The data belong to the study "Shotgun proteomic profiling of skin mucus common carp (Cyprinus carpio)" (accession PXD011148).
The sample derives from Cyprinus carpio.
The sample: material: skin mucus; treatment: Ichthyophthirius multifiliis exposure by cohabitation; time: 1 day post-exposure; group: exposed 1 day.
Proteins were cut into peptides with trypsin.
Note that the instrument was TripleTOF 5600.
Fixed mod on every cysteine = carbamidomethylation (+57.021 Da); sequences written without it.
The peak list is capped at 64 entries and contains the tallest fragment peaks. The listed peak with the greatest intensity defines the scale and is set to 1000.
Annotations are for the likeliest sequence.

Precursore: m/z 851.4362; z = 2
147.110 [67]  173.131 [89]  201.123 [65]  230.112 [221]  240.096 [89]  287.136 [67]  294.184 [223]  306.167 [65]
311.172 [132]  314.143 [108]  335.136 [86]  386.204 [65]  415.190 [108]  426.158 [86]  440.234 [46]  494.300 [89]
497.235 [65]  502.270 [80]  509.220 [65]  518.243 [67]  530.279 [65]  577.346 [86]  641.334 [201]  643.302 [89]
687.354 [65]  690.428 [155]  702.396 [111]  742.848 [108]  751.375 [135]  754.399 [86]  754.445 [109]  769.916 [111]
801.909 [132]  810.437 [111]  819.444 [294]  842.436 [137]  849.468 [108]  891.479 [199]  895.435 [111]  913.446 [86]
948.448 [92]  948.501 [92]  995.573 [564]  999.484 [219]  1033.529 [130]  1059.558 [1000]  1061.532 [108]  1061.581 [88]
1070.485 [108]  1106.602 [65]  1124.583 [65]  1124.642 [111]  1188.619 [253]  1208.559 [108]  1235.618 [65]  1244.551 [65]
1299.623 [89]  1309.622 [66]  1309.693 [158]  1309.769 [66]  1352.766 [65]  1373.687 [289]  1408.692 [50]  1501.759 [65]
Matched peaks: y2 294.184, y4 494.300, y5 641.334, y7 891.479, y9 1059.558, y9^2+ 530.279, y10 1188.619, y12 1373.687, y12^2+ 687.354, y13 1501.759, y13^2+ 751.375, y14^2+ 801.909, b2 201.123, b4 386.204, b6 643.302, b9 948.448, b10 1061.532, b11 1208.559, b13 1408.692, y9-64 995.573, y11-17 1299.623, y12-64 1309.693, b3-18 311.172, b5-17 497.235, a2 173.131, precursor-18^2+ 842.436, int TQ 230.112, int TQG 287.136
Candidate sequences:
* VTQGQEPAHLM(ox)SLFK (very strong)
Elemental formula: C75H120N20O23S | Measured neutral mass: 1700.858 Da | Order not fixed by the main ion series: P7-A8, S12-L13, F14-K15